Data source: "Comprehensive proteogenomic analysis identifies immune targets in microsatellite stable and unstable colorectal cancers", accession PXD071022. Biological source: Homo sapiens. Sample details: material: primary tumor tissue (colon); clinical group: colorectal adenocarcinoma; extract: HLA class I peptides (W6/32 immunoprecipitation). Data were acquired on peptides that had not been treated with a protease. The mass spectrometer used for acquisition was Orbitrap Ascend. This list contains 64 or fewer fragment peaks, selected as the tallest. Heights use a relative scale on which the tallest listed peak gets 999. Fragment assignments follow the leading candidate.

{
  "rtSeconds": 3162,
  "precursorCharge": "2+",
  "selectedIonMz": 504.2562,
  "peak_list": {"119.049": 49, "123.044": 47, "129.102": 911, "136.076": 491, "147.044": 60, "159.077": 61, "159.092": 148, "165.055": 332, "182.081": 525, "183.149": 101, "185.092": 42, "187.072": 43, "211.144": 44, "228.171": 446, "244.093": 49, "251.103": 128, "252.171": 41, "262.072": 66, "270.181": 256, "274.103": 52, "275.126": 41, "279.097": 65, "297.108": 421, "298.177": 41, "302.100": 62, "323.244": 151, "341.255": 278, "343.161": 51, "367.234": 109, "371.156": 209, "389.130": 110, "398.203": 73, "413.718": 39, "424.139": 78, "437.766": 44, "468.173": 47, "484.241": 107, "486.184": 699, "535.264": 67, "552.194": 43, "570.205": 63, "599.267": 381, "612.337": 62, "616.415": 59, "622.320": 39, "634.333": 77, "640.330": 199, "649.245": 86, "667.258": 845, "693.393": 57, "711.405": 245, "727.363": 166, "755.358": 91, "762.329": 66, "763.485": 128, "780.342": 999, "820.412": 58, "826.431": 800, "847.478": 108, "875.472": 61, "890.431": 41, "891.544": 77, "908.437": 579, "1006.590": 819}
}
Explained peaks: y1 = 182.08, y2 = 297.11, y5 = 570.21, y6 = 667.26, y7 = 780.34, y8 = 908.44, b2 = 228.17, b3 = 341.26, b7 = 711.41, b8 = 826.43, b8(2+) = 413.72, y2-18 = 279.10, y5-18 = 552.19, y6-18 = 649.25, y7-18 = 762.33, y8-18 = 890.43, b2-17 = 211.14, b3-18 = 323.24, b7-18 = 693.39, GE-28 internal = 159.08, PS internal = 185.09, GE internal = 187.07, SGE internal = 274.10, LPS internal = 298.18, GED internal = 302.10, PSGE internal = 371.16, SGED internal = 389.13, PSGED internal = 486.18, imm Y = 136.08
Hits:
  VKLPSGEDY (prob. 0.99)
Mods: none; Molecular formula: C45H70N10O16; Mass error: +0.7 ppm; Explained intensity: 60%; From protein: Protein SGT1 homolog (SUGT1, Q9Y2Z0); Location: 210-218; Organism: Homo sapiens; Stretches of unproven order: S5-E7